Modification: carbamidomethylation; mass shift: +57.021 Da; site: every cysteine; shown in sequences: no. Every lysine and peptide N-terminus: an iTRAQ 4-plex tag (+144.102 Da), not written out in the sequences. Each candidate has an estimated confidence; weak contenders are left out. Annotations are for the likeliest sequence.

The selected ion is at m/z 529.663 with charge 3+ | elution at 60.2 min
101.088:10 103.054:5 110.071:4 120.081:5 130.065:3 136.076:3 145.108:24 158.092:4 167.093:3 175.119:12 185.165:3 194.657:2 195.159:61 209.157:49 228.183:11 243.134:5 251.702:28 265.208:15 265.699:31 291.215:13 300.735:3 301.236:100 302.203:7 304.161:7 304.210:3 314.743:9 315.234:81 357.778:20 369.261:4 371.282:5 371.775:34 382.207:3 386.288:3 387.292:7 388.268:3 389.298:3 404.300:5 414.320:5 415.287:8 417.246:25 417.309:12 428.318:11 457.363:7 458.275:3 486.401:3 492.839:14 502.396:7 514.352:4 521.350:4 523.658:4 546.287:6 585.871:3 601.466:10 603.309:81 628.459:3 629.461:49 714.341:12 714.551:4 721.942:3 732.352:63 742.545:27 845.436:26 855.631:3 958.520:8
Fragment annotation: 603.309 is y5; 315.234 is b3 2+; 732.352 is y6; 209.157 is b1 2+; 629.461 is b3; 371.775 is b4 2+; 265.699 is b2 2+; 742.545 is b4; 845.436 is y7; 417.246 is y3; 145.108 is whole tag; 492.839 is b6 2+; 714.341 is y6-H2O; 175.119 is y1; 417.309 is b1; 428.318 is b5 2+; 601.466 is a3; 958.520 is y8; 304.161 is y2; 502.396 is a2; 546.287 is y4; 243.134 is int(LE); 158.092 is y1-NH3; 521.350 is b7 2+; 714.551 is a4; 523.658 is prec-H2O 3+; 855.631 is b5; 585.871 is b8 2+
Candidates:
1. KLVILEGELER	0.99
Formula: C66[13C]6H127N17[15N]2O20; Monoisotopic mass: 1585.9647 Da; Share of listed intensity explained: 62%; Bond coverage: 10 of 10; Measured neutral mass: 1585.967 Da

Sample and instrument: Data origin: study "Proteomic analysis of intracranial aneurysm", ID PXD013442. Sample from Homo sapiens. The sample: material: brain vessel tissue; groups in itraq mix: control and three intracranial aneurysm subgroups (pooled). The digestion used trypsin. The peptide ions were fragmented by HCD; the mass spectrometer was LTQ Orbitrap.